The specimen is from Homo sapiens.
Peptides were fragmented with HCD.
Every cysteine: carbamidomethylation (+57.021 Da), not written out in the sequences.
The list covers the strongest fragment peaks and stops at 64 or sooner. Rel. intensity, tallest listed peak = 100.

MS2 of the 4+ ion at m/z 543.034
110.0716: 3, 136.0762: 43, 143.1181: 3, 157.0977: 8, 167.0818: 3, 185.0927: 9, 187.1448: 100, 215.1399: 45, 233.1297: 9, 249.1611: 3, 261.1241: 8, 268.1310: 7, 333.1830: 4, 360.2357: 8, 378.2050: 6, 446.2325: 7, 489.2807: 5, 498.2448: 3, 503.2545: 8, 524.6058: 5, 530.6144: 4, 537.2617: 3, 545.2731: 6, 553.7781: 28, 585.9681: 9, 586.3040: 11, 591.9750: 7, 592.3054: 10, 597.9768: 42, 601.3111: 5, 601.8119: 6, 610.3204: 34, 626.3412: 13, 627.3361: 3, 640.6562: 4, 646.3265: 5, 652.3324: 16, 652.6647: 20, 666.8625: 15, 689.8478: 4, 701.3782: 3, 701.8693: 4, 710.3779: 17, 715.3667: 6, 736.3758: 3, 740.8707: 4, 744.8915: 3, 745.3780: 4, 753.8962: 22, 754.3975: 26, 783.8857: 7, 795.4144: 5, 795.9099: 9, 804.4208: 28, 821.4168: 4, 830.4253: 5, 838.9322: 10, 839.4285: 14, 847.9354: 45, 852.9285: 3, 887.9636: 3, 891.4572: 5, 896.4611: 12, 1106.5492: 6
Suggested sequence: TLYPSTSSLLTNHQHEGRK
Estimated probability: 0.99
Elemental formula: C93H149N29O31; Intensity explained: 84%; Protein match: Signal transducing adapter molecule 1 (STAM, Q92783); Observed mass: 2168.107 Da; Order taken from the database: T1-L2, G17-K19
Peak labels: 110.0716 [immonium H], 136.0762 [immonium Y], 157.0977 [internal-PS-CO], 167.0818 [internal-PS-H2O], 185.0927 [internal-PS], 187.1448 [a2], 215.1399 [b2], 233.1297 [internal-YP-CO], 261.1241 [internal-YP], 360.2357 [y3], 378.2050 [b3], 446.2325 [y7²⁺], 489.2807 [y4], 503.2545 [y8²⁺], 553.7781 [y9²⁺], 597.9768 [y16³⁺], 601.3111 [y10-H2O²⁺], 601.8119 [y10-NH3²⁺], 610.3204 [y10²⁺], 626.3412 [y5], 652.3324 [y17³⁺], 652.6647 [y17³⁺ M+1], 666.8625 [y11²⁺], 701.3782 [y12-H2O²⁺], 701.8693 [y12-NH3²⁺], 710.3779 [y12²⁺], 744.8915 [y13-H2O²⁺], 745.3780 [y13-NH3²⁺], 753.8962 [y13²⁺], 754.3975 [y6], 795.4144 [y14-H2O²⁺], 795.9099 [y14-NH3²⁺], 804.4208 [y14²⁺], 838.9322 [y15-H2O²⁺], 839.4285 [y15-NH3²⁺], 847.9354 [y15²⁺], 891.4572 [y7], 896.4611 [y16²⁺], 1106.5492 [y9]